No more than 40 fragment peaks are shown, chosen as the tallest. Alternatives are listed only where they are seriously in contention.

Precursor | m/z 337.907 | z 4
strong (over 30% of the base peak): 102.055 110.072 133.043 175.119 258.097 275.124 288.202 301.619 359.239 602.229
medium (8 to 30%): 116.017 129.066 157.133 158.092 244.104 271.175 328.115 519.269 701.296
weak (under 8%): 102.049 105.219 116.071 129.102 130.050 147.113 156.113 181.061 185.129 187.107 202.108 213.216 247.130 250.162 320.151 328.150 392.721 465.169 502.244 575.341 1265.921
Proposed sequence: HHPDDVEC(cam)ALR, almost certain, 99%
Mods: carbamidomethylation on C8 | Formula: C55H85N19O19S | Share of listed intensity explained: 81% | Organism: Xenopus tropicalis | Precursor neutral mass: 1347.599 Da | Residues whose order the peaks leave open: P3-D4
Peaks accounted for:
- y_2, 288.20
- b_2, 275.12
- y_1, 175.12
- b_5, 602.23
- imm. E, 102.06
- y_3, 359.24
- imm. C(cam), 133.04
- b_5 2+, 301.62
- imm. H, 110.07
- b_6, 701.30
- y_4, 519.27
- y_2-NH3, 271.18
- int AL-CO, 157.13
- b_4 2+, 244.10
- int PDD, 328.12
- y_1-NH3, 158.09
- a_2, 247.13
- y_4-NH3, 502.24
- int HPDD, 465.17
- int AL, 185.13

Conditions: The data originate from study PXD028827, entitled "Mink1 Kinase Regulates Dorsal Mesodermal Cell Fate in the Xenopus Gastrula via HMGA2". Sampled organism(s): Xenopus tropicalis. Recorded for this sample: material: whole embryo lysate, soluble fraction; genotype: mink1 crispant; treatment: Cas9 with mink1 sgRNA injection; time: stage 12. Acquisition was done on LTQ Orbitrap Elite.